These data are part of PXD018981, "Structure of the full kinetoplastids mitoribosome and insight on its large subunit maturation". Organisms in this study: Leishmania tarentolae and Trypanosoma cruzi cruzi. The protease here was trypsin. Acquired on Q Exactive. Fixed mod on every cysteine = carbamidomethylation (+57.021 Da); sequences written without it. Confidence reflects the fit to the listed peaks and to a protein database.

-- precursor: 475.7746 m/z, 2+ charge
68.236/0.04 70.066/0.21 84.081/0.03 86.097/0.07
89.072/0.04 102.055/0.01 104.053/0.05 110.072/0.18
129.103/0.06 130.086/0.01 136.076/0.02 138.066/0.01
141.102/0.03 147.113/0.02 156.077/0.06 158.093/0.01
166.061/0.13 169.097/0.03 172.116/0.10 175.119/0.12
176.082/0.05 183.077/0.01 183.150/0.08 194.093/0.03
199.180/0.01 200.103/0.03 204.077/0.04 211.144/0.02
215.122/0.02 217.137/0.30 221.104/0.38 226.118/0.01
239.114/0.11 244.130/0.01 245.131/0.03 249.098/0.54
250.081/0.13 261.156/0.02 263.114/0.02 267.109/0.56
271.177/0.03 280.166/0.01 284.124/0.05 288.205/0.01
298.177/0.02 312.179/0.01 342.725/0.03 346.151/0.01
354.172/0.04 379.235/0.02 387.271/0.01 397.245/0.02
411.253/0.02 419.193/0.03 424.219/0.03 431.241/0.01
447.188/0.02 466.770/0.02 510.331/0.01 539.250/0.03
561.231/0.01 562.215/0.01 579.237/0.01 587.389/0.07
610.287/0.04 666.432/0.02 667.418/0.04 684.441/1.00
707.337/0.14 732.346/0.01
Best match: EHPISVLR
Reliability: very strong
Elemental formula: C42H71N13O12
Calculated mass: 949.5345 Da
Bond coverage: 6 of 7
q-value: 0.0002
Organism: Leishmania tarentolae
Precursor neutral mass: 949.535 Da
Order taken from the database: I4-S5
Peak identities: P immonium (70.066), L/I immonium (86.097), a1 (102.055), H immonium (110.072), y1-NH3 (158.093), y1 (175.119), int PI-CO (183.150), int PI (211.144), a2 (239.114), b2-H2O (249.098), b2 (267.109), y2-NH3 (271.177), int PIS-H2O (280.166), y2 (288.205), int PIS (298.177), y6(2+) (342.725), b3-H2O (346.151), y3 (387.271), int PISV (397.245), y7(2+) (411.253), p-H2O(2+) (466.770), int PISVL (510.331), y5 (587.389), y6-H2O (666.432), y6-NH3 (667.418), y6 (684.441)
Further peaks fit a co-eluting peptide: MIPADYNK/2 at m/z 476.23, with y1 (147.113), b2 (245.131), y2 (261.156), y3 (424.219), y4 (539.250), y5 (610.287), y6 (707.337)